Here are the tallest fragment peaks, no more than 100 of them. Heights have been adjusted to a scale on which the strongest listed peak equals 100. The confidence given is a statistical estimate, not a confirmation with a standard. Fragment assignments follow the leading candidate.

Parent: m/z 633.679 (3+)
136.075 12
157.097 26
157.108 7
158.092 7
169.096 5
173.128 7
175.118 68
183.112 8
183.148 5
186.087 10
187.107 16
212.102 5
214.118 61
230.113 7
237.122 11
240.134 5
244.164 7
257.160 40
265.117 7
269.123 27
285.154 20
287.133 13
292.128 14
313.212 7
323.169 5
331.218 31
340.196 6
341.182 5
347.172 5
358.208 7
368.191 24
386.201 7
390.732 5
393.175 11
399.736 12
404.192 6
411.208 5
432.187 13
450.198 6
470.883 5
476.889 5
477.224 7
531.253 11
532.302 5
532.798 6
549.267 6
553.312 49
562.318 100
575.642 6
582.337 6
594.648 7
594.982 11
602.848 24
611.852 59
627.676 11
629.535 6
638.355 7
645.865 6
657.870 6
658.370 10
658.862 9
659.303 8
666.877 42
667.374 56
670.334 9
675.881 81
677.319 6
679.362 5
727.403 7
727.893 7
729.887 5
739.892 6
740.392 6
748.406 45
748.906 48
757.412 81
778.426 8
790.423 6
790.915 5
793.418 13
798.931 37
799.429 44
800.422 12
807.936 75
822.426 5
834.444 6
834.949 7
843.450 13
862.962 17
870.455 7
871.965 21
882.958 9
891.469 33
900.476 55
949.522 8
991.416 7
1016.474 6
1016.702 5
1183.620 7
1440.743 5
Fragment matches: [(175.12, "y1 +R"), (331.22, "y2 +R"), (399.74, "y6^2"), (562.32, "y9^2 +PVE"), (611.85, "y10^2 +V"), (675.88, "y11^2 +Q"), (757.41, "y12^2 +Y"), (807.94, "y13^2 +T"), (843.45, "y14^2 +A"), (871.97, "y15^2 +G"), (900.48, "y16^2 +G"), (157.10, "b2 +VG"), (214.12, "b3 +G"), (285.15, "b4 +A"), (386.20, "b5 +T"), (549.27, "b6 +Y"), (677.32, "b7 +Q"), (862.96, "b16^2"), (157.11, "y1-H2O"), (158.09, "y1-NH3"), (390.73, "y6-H2O^2"), (553.31, "y9-H2O^2"), (602.85, "y10-H2O^2"), (666.88, "y11-H2O^2"), (667.37, "y11-NH3^2"), (748.41, "y12-H2O^2"), (748.91, "y12-NH3^2"), (798.93, "y13-H2O^2"), (799.43, "y13-NH3^2"), (834.44, "y14-H2O^2"), (834.95, "y14-NH3^2"), (891.47, "y16-H2O^2"), (368.19, "b5-H2O"), (531.25, "b6-H2O"), (257.16, "a4"), (358.21, "a5"), (627.68, "precursor-H2O^3"), (186.09, "GGA internal"), (212.10, "GAT-H2O internal"), (230.11, "GAT internal"), (237.12, "TY-CO internal"), (265.12, "TY internal"), (287.13, "GGAT internal"), (292.13, "YQ internal"), (393.18, "TYQ internal"), (136.08, "Imm-Y")]
ID: VGGATYQVPVEVRPDRR, very high
Formula: C82H135N27O25
Calculated mass: 1898.0122 Da

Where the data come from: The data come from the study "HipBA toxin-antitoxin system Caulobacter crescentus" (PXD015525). Sample origin: Caulobacter vibrioides NA1000. Conditions of this sample: strain: NA1000; material: cells; genotype: wild type; time: exponential phase; medium: PYE; extract: SCX fraction, IMAC phosphopeptide enrichment. The digestion used trypsin. Spectra from Q Exactive, fragmentation method HCD.